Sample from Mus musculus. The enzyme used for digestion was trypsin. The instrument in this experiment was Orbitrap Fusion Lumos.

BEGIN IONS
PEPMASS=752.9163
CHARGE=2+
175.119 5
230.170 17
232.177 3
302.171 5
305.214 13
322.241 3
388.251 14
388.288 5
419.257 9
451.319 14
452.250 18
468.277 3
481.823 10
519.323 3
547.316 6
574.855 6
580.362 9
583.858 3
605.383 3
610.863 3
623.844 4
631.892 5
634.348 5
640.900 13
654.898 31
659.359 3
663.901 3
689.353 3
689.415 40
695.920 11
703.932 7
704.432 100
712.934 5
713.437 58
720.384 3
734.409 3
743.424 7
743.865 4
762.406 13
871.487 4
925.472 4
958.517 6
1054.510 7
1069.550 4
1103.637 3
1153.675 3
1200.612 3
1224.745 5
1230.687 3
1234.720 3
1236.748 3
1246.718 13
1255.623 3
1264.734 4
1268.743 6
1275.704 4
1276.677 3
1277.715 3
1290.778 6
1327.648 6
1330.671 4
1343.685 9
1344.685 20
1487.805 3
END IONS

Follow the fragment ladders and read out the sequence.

For the precursor at m/z 752.9163 in charge state 2+, the neutral mass is 1503.818 Da.

We read the y series from the C-terminus, starting from water plus a proton (19.018):
y1 451.319: +432.301 = K(+304.21)
y2 580.362: +129.043 = E
y3 743.424: +163.062 = Y
y4 871.487: +128.063 = Q
y5 958.517: +87.030 = S
From the end of the y ladder to the whole peptide (MH+): 546.31 = maybe N + Q, after taking off the terminal +304.21; order not shown

b series (read from the N-terminus; start 1.007, a proton):
b1 419.257: +418.250 = N with the terminal +304.21
b2 547.316: +128.059 = Q
b3 634.348: +87.032 = S
b4 762.406: +128.058 = Q
b5 925.472: +163.066 = Y
b6 1054.510: +129.038 = E
MH+ minus water minus the last b ion: 432.30 = K(+304.21)

Answer: the peptide is [+304.2071]-NQSQYEK[+304.2071], with calculated mass 1503.818 Da.

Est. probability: 0.99
Identified fragments: 451.319 is y1; 305.214 is intact tag; 762.406 is b4; 580.362 is y2; 419.257 is b1; 1054.510 is b6; 743.424 is y3; 958.517 is y5; 547.316 is b2; 634.348 is b3; 925.472 is b5; 871.487 is y4; 1069.550 is y6-17; 734.409 is a4; 519.323 is a2